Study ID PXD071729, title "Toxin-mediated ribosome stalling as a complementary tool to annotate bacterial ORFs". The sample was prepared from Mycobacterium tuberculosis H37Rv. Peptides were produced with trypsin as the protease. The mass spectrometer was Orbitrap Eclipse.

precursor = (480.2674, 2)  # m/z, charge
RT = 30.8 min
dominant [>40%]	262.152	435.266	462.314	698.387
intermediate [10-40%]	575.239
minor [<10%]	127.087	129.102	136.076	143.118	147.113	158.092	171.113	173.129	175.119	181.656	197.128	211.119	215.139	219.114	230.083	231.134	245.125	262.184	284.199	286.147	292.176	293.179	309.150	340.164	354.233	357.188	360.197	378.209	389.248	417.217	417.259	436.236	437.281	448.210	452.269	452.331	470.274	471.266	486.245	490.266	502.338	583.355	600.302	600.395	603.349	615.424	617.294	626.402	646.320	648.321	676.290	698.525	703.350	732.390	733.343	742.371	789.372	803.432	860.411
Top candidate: AREILDSR
Conf.: 0.99
Modifications: none; Molecular formula: C39H70N14O14; Monoisotopic mass: 958.5196 Da; Precursor error: +0.7 ppm; Matched intensity: 36%; Backbone bonds with an ion: 6 of 7; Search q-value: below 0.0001; Protein: Enolase (eno, P9WNL1); Position in protein: 9-16; Species: Mycobacterium tuberculosis; Measured neutral mass: 958.520 Da
Peak annotations: 158.092 -> y1-NH3 | 175.119 -> y1 | 211.119 -> b2-NH3 | 245.125 -> y2-NH3 | 262.152 -> y2 | 340.164 -> b3-NH3 | 357.188 -> b3 | 436.236 -> y7-NH3++ | 452.269 -> b4-H2O | 470.274 -> b4 | 471.266 -> prec-H2O++ | 490.266 -> y4 | 583.355 -> b5 | 603.349 -> y5 | 698.387 -> b6 | 732.390 -> y6